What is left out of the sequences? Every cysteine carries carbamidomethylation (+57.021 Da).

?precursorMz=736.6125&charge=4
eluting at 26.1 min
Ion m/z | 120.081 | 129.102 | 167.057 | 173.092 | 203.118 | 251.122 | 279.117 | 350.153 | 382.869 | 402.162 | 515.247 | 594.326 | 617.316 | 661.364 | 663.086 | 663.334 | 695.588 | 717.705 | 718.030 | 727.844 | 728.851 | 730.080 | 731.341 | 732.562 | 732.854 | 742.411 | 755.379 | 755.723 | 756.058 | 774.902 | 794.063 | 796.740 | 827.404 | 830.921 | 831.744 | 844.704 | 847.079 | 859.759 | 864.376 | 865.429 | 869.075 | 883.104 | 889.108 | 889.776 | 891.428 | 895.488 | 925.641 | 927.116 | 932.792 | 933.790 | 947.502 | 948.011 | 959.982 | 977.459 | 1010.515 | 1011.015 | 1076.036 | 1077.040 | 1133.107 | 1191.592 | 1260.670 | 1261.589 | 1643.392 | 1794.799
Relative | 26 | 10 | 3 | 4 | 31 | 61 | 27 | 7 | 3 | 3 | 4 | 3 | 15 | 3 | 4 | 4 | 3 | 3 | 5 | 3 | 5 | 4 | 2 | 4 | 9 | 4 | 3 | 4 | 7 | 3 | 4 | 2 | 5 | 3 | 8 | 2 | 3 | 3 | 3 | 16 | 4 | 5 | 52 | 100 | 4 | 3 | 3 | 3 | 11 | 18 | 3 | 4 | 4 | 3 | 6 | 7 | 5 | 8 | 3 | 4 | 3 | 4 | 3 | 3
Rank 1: FMATNDLMTELQKDSIKLDDDSERK (fairly high)
Elemental formula: C123H203N33O46S2; Error: +7.0 ppm; Protein: Cullin-associated NEDD8-dissociated protein 1 (CAND1, Q86VP6); Protein positions: 24-48; Protein's organism: Homo sapiens; Neutral mass: 2942.421 Da
Interpreted peaks:
ion	m/z
y7	864.376
y8	977.459
y13++	774.902
y16++	959.982
y17++	1010.515
y18++	1076.036
y18+++	717.705
y19+++	755.379
y21+++	831.744
y22+++	865.429
y23+++	889.108
y24+++	932.792
b2	279.117
b3	350.153
y1-H2O	129.102
y6-H2O	731.341
a2	251.122
int AT	173.092
int ATND	402.162
F immonium	120.081
y17++ isotope	1011.015

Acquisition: The sample is from Homo sapiens. The sample: clinical group: histologically normal; time: fetal; material: ovary; extract: basic reversed-phase peptide fractionation; method: basic reversed-phase fractionation, LTQ Orbitrap Velos; fraction: 18. Protease used: trypsin. Precursors were fragmented using HCD.